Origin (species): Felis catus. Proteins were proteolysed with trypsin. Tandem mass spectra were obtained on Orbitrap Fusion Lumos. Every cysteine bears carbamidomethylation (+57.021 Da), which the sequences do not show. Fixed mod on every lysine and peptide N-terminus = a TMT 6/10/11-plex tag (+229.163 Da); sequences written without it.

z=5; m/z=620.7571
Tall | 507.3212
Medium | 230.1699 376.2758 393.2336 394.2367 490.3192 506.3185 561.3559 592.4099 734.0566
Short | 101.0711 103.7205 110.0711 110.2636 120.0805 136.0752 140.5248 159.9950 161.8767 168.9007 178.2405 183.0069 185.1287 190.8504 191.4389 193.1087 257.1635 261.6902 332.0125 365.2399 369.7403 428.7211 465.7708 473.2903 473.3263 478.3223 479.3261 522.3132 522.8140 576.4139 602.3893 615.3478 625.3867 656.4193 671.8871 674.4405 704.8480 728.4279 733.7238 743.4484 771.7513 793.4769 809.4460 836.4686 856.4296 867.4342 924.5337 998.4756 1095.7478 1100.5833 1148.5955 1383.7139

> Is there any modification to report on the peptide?
No, there is none to report.

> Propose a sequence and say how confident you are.
AEIIHHLADLLTDQRDEILLANK 99%

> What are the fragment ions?
m/z 101.0711: imm. Q
m/z 110.0711: imm. H
m/z 230.1699: intact tag
m/z 376.2758: y1
m/z 465.7708: b6++
m/z 473.2903: y2-NH3
m/z 490.3192: y2
m/z 506.3185: y7-H2O++
m/z 522.3132: b7++
m/z 522.8140: b7++ iso1
m/z 561.3559: y3
m/z 615.3478: b9++
m/z 656.4193: b4
m/z 671.8871: b10++
m/z 674.4405: y4
m/z 728.4279: b11++
m/z 734.0566: b17+++
m/z 771.7513: b18+++
m/z 793.4769: b5
m/z 809.4460: b19+++
m/z 836.4686: b13++
m/z 1100.5833: b17++

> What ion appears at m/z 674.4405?
Peak at m/z 674.4405, assigned y4: the last 4 residues (LANK), charge 1+.

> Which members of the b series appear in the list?
b4, b5, b6, b7, b9, b10, b11, b13, b17, b18 and b19.